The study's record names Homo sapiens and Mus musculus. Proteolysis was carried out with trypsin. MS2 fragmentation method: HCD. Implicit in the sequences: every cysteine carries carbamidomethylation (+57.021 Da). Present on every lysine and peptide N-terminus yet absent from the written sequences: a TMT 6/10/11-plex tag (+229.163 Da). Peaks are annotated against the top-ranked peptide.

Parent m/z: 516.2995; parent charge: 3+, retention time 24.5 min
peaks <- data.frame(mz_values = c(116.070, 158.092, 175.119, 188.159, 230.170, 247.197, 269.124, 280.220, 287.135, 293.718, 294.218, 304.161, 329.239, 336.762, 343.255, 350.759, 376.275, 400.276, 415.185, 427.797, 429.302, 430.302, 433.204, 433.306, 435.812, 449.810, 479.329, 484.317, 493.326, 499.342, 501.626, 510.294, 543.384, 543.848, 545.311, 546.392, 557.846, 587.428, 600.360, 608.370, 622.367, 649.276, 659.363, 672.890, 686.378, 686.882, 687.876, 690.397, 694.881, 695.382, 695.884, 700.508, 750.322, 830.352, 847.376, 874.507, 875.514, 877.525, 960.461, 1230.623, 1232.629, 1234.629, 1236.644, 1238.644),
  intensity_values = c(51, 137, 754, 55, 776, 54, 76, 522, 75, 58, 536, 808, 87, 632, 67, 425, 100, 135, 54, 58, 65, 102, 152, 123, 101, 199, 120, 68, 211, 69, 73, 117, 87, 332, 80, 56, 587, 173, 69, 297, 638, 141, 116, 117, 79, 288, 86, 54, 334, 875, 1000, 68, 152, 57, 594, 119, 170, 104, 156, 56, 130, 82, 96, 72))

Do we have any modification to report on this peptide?
No, there is none to report.

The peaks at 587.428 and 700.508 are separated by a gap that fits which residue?
That is a gap of 113.080, so it matches leucine or isoleucine (L/I) (residue mass 113.084).

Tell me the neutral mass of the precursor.
Using (m/z − 1.00728) × 3, the mass is 1545.877 Da.

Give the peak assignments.
175.119 = y1 +R, 304.161 = y2 +E, 433.204 = y3 +E, 649.276 = y5 +SE, 750.322 = y6 +T, 847.376 = y7 +P, 960.461 = y8 +L, 587.428 = b1 +K, 294.218 = b1^2, 700.508 = b2 +L, 350.759 = b2^2, 449.810 = b4^2 +PT, 493.326 = b5^2 +S, 557.846 = b6^2 +E, 622.367 = b7^2 +E, 686.882 = b8^2 +E, 158.092 = y1-NH3, 287.135 = y2-NH3, 830.352 = y7-NH3, 415.185 = y7-H2O^2, 484.317 = b5-H2O^2, 510.294 = parent-H2O^3, 230.170 = intact tag

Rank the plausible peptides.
{"KLPTSEEER": "99%"}

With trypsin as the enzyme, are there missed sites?
1 missed: after K1.

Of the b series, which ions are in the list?
b1, b2, b4, b5, b6, b7 and b8.

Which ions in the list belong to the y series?
y1, y2, y3, y5, y6, y7 and y8.

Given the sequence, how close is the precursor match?
Calculated m/z 516.2995 implies an error of -0.1 ppm.